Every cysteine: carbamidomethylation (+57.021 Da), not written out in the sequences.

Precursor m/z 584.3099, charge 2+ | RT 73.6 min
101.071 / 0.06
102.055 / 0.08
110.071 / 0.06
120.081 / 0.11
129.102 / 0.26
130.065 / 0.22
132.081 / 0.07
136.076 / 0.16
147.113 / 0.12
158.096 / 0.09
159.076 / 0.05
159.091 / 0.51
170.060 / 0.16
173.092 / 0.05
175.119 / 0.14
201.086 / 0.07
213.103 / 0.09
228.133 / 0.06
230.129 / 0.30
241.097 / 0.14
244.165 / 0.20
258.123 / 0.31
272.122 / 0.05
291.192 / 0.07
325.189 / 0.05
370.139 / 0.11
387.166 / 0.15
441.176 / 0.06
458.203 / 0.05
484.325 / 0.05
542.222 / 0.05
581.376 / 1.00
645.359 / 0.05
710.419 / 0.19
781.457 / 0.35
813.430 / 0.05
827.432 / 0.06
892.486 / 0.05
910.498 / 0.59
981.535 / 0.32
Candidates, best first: {"WAEAEPPIVR": "99%"}
PTMs: none
Cleavages seen: 7 of 9
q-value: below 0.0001
Precursor neutral mass: 1166.605 Da
Fragment matches: 581.376: y5 | 910.498: y8 | 159.091: immonium W | 781.457: y7 | 981.535: y9 | 258.123: b2 | 230.129: a2 | 710.419: y6 | 387.166: b3 | 175.119: y1 | 102.055: immonium E | 201.086: int(AE) | 291.192: y5(2+) | 458.203: b4 | 892.486: y8-H2O | 272.122: int(AEA) | 484.325: y4 | 173.092: int(AE-CO)

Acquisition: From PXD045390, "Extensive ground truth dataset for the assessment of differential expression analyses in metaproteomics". The digesting enzyme was trypsin. Instrument used: Orbitrap Exploris 480. Fragmentation used: HCD.